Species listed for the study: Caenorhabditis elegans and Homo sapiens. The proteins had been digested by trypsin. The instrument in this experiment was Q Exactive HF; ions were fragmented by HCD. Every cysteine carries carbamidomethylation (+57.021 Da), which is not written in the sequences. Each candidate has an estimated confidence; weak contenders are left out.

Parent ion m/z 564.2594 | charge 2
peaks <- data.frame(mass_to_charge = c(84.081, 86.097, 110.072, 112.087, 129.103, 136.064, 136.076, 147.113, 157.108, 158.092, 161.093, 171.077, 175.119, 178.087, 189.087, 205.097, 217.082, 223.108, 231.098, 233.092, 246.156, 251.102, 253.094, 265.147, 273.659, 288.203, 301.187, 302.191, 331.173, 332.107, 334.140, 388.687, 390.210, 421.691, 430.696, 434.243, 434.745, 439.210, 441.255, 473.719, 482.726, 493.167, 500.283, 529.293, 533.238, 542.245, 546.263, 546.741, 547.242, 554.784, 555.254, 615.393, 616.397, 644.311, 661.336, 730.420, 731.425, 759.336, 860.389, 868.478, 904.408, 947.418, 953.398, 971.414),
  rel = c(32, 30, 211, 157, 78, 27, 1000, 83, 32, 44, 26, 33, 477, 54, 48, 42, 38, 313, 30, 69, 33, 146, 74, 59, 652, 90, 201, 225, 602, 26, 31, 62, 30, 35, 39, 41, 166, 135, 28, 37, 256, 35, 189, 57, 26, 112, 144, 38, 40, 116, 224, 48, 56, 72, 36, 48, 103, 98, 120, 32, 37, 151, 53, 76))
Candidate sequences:
- YSTDDNTRR 0.99
Chemical formula: C44H70N16O19 | Theoretical neutral mass: 1126.5003 Da | Precursor error: +3.5 ppm | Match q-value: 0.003 | Neutral mass: 1126.504 Da
Fragment ions:
* 175.119 = y1
* 273.659 = y4^2
* 661.336 = y5
* 331.173 = y5^2
* 388.687 = y6^2
* 439.210 = y7^2
* 482.726 = y8^2
* 251.102 = b2
* 953.398 = b8
* 157.108 = y1-H2O
* 158.092 = y1-NH3
* 265.147 = y4-NH3^2
* 644.311 = y5-NH3
* 759.336 = y6-NH3
* 860.389 = y7-NH3
* 430.696 = y7-NH3^2
* 947.418 = y8-NH3
* 473.719 = y8-H2O^2
* 233.092 = b2-H2O
* 334.140 = b3-H2O
* 223.108 = a2
* 555.254 = precursor-H2O^2
* 161.093 = internal-ST-CO
* 171.077 = internal-ST-H2O
* 189.087 = internal-ST
* 217.082 = internal-TD
* 332.107 = internal-TDD
* 112.087 = Imm-R-NH3
* 136.076 = Imm-Y